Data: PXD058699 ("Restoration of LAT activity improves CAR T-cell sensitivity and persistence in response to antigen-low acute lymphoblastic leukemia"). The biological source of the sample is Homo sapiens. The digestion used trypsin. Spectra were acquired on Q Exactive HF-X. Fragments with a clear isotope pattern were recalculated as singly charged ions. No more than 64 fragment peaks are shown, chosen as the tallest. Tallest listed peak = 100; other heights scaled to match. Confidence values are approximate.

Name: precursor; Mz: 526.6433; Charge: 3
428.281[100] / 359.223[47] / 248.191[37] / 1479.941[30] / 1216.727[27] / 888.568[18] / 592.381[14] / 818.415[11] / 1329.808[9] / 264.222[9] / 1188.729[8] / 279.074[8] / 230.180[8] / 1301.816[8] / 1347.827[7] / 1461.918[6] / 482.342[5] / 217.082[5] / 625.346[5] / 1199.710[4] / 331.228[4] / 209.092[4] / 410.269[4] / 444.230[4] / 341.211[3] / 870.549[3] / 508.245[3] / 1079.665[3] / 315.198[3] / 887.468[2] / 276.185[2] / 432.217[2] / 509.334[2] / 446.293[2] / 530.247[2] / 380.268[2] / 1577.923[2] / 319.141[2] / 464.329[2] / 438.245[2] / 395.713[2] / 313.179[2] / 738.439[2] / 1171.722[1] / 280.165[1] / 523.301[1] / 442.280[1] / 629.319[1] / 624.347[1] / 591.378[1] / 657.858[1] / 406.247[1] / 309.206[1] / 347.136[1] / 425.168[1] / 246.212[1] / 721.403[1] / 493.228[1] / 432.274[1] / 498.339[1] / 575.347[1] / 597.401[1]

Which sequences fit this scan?
- R[Label:13C(6)]LK[Label:2H(4)]S[Phospho]DER[Label:13C(6)]PVHIK[Label:2H(4)] (99%)

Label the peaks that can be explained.
1216.727 [b10-H3PO4], 888.568 [y7], 592.381 [b5-H3PO4], 1329.808 [b11-H3PO4], 264.222 [y2], 482.342 [y4-H2O], 870.549 [y7-H2O], 1079.665 [b9-H3PO4], 380.268 [y6++], 1577.923 [prec], 442.280 [b7-H3PO4++], 657.858 [b10++], 246.212 [y2-H2O], 597.401 [y5]

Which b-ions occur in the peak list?
b10.